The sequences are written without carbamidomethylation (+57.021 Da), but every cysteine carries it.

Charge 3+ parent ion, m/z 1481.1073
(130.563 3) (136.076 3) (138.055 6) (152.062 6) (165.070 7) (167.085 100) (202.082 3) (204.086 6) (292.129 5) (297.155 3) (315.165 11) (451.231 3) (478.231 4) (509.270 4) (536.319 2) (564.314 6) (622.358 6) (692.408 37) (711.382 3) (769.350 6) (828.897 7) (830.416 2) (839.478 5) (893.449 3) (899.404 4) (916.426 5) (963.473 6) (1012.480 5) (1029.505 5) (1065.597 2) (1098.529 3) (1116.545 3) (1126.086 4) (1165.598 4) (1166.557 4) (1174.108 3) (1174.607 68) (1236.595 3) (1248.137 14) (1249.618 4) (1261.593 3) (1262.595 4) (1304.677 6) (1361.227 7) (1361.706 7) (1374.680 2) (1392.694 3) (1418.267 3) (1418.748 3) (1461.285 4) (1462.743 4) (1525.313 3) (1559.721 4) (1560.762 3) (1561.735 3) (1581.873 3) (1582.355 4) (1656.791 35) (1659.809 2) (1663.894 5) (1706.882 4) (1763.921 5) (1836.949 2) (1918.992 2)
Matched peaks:
136.076 Y immonium
202.082 b2
292.129 internal YQ
297.155 b3-H2O
315.165 b3
451.231 internal PPQQ
478.231 b4
509.270 y4
564.314 internal PPQQL
622.358 y5
692.408 internal PPQQLK
769.350 b6
828.897 y14^2
899.404 b7-NH3
916.426 b7
963.473 y8
1012.480 b8-NH3
1029.505 b8
1098.529 b9-H2O
1116.545 b9
1126.086 y19^2
1165.598 y20-H2O^2
1174.607 y20^2
1236.595 y10
1248.137 y21^2
1261.593 b10-H2O
1262.595 b10-NH3
1304.677 y22^2
1361.227 y23^2
1374.680 b11-H2O
1392.694 b11
1461.285 y25^2
1525.313 y26^2
1559.721 y13
1581.873 y27^2
1656.791 y14
1706.882 y29^2
1836.949 y31^2
Assignment: NSLYQYFLSYLQSLLLFPPQQLKPPPELCPEDINTFK
Estimated probability: 0.90
Mods: only the fixed ones | Theoretical neutral mass: 4440.2756 Da | Mass error: +5.5 ppm | Share of listed intensity explained: 60% | Backbone bonds with an ion: 21 of 36 | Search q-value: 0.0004 | Protein match: MICOS complex subunit MIC60 (IMMT, Q16891) | Position in protein: 653-689 | Species: Homo sapiens

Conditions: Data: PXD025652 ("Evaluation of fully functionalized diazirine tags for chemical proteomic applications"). Species: Homo sapiens. Peptides were generated by digestion with trypsin. Tandem mass spectra were obtained on Orbitrap Fusion Lumos by means of HCD fragmentation.